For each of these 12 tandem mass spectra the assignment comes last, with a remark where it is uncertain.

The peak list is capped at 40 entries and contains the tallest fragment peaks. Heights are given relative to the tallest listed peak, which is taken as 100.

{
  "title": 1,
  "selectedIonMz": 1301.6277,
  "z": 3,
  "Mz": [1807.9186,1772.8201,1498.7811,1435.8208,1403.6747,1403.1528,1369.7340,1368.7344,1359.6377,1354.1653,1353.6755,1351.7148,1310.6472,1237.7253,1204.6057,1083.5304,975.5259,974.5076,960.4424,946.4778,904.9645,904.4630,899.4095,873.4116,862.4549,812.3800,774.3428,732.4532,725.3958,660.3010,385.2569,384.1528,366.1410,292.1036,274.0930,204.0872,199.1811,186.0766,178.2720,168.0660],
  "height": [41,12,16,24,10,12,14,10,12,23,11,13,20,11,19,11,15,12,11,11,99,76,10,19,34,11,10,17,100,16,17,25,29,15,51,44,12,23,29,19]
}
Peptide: none found

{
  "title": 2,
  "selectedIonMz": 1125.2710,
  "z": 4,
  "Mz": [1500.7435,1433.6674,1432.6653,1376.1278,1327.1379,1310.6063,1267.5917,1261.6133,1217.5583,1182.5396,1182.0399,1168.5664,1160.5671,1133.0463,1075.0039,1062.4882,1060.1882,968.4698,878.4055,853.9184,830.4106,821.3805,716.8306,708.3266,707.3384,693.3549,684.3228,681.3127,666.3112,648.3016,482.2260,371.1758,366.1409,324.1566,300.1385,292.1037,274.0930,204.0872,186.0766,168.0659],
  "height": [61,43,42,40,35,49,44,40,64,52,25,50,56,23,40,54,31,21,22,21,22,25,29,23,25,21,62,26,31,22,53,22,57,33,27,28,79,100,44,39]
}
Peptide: none found

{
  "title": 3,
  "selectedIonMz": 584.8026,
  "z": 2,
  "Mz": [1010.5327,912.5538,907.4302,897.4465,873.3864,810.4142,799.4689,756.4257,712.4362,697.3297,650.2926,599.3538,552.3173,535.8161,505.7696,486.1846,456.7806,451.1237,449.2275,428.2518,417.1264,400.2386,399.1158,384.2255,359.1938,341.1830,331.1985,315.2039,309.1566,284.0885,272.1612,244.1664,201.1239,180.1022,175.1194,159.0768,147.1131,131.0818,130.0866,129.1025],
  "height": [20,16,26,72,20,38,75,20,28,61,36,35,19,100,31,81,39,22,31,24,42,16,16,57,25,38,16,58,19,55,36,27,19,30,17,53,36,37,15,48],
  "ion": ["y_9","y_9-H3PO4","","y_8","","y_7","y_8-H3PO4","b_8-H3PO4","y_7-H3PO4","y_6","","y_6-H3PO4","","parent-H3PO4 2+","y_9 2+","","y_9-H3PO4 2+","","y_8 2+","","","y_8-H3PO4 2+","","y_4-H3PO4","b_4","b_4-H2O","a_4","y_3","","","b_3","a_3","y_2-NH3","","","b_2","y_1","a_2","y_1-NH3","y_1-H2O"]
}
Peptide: SALSLSKS[+79.9663]PAK (0.98)
Molecular formula: C47H86N13O19P | Mass error: +0.5 ppm

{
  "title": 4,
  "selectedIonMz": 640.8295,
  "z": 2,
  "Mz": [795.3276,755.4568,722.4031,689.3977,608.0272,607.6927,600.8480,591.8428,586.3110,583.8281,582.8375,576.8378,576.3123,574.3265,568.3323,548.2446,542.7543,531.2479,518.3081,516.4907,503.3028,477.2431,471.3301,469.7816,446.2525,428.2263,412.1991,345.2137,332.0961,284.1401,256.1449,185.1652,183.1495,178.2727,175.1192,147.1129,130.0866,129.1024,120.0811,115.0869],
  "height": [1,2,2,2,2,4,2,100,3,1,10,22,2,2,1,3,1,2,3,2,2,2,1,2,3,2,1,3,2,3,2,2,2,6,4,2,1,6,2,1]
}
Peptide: unknown

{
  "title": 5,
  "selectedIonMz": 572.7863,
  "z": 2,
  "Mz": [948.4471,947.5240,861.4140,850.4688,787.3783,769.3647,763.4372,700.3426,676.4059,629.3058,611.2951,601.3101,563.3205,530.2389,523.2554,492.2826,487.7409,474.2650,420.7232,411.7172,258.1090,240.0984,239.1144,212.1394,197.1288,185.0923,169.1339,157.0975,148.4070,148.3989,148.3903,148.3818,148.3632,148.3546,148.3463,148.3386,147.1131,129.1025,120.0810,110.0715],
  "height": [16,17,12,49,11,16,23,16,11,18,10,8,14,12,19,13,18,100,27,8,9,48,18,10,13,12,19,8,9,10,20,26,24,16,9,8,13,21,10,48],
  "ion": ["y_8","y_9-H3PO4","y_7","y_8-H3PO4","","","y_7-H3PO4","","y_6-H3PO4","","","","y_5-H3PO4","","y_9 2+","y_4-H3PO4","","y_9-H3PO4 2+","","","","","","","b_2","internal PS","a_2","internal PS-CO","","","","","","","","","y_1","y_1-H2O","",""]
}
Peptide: VPSSLAYS[+79.9663]LK (0.99)
Molecular formula: C49H82N11O18P | Mass error: +0.3 ppm

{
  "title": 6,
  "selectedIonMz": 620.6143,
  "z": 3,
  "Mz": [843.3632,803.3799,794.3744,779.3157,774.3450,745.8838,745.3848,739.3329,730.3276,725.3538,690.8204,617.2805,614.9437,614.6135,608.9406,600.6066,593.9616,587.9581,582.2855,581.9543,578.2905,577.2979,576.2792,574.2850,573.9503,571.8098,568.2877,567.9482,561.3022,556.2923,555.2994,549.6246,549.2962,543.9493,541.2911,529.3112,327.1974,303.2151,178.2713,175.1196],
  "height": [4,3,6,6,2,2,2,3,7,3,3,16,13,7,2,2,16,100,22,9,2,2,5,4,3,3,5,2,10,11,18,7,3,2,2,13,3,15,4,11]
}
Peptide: no reliable match

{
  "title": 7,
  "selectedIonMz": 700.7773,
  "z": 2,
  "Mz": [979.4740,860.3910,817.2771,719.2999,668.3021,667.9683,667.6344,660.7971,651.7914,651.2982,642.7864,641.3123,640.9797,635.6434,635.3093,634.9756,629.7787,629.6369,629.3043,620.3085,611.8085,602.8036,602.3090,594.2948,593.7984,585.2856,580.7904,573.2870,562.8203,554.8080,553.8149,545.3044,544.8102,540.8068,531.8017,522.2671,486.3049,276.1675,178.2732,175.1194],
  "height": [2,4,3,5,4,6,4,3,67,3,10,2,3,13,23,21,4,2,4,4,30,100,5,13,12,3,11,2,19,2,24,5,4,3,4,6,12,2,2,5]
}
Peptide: unknown

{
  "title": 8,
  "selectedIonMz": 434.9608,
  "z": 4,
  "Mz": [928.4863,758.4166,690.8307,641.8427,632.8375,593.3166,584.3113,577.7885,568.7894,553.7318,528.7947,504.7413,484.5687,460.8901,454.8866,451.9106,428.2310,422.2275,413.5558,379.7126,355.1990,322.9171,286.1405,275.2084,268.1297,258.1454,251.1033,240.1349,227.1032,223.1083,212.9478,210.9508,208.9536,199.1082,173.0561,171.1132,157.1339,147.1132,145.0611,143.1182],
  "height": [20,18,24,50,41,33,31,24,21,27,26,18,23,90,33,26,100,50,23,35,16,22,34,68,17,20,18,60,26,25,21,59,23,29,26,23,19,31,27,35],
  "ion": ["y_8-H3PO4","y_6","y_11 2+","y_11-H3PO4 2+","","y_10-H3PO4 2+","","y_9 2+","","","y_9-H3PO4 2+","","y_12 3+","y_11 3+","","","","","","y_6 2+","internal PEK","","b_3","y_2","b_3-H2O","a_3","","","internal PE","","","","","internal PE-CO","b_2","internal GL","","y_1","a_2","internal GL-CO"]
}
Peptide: DGLAPEKTS[+79.9663]PDRDKK (0.85) / DGLAPEKT[+79.9663]SPDRDKK (0.15)
Same sequence; the site is what is uncertain.
Molecular formula: C69H118N21O29P | Mass error: -0.1 ppm

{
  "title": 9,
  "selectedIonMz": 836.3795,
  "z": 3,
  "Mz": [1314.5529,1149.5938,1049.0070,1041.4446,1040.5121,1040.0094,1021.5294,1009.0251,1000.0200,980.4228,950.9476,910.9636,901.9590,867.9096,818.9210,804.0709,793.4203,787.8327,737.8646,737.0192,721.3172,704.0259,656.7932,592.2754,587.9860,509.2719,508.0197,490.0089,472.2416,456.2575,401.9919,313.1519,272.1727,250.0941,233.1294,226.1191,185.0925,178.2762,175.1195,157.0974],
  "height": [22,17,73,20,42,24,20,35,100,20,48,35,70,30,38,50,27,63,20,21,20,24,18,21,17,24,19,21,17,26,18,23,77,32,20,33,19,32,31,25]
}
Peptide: no peptide assigned

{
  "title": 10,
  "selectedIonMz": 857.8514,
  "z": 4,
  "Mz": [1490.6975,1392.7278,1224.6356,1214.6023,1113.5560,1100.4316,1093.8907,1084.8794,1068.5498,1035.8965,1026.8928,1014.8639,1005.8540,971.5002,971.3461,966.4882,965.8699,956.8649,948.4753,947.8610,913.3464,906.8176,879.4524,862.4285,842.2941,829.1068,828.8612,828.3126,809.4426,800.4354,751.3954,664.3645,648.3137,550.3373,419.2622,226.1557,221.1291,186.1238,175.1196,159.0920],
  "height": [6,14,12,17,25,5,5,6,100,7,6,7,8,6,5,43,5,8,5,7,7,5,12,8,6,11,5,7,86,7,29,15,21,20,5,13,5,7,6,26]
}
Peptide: unassigned

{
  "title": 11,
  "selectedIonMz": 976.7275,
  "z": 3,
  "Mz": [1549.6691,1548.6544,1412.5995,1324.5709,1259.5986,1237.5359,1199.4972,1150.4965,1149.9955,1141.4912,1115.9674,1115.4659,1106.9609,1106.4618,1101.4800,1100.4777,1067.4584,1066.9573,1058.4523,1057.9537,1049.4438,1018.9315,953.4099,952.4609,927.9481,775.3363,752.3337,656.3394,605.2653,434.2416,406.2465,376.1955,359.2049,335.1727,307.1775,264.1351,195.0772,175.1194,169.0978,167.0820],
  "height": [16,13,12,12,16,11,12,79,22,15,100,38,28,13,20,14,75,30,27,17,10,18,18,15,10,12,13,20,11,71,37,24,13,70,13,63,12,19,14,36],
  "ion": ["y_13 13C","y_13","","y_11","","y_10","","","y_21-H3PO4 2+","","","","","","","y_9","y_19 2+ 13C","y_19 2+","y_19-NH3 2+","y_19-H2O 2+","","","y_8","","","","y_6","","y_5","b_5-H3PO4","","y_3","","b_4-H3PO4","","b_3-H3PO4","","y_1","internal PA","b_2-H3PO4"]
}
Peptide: S[+79.9663]PPAVPS[+79.9663]PPSSTDHSSHFSNFNDNSR (0.25) / S[+79.9663]PPAVPSPPSS[+79.9663]TDHSSHFSNFNDNSR (0.25) / S[+79.9663]PPAVPSPPS[+79.9663]STDHSSHFSNFNDNSR (0.25) / S[+79.9663]PPAVPSPPSST[+79.9663]DHSSHFSNFNDNSR (0.10)
Same sequence; the site is what is uncertain.

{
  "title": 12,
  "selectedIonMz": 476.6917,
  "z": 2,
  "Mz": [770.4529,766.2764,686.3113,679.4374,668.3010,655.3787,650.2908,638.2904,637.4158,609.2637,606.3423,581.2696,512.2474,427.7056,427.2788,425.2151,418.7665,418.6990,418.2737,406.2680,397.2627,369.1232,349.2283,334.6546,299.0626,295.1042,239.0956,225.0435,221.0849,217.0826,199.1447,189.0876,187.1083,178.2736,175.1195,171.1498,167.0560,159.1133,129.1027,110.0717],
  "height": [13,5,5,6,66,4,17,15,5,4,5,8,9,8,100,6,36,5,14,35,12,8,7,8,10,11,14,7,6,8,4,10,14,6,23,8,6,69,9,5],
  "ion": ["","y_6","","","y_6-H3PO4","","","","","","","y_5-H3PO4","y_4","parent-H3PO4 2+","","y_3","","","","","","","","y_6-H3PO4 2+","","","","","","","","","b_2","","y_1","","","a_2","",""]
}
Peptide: SVSS[+79.9663]SSYR (0.70) / SVS[+79.9663]SSSYR (0.25)
Same sequence; the site is what is uncertain.

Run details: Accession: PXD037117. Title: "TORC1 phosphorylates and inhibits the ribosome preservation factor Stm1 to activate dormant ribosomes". Organisms in this study: Saccharomyces cerevisiae and Homo sapiens. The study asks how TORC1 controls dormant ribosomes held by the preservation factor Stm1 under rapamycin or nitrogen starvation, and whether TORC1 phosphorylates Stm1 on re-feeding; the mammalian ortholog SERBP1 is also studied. Acquired on Orbitrap Fusion Lumos.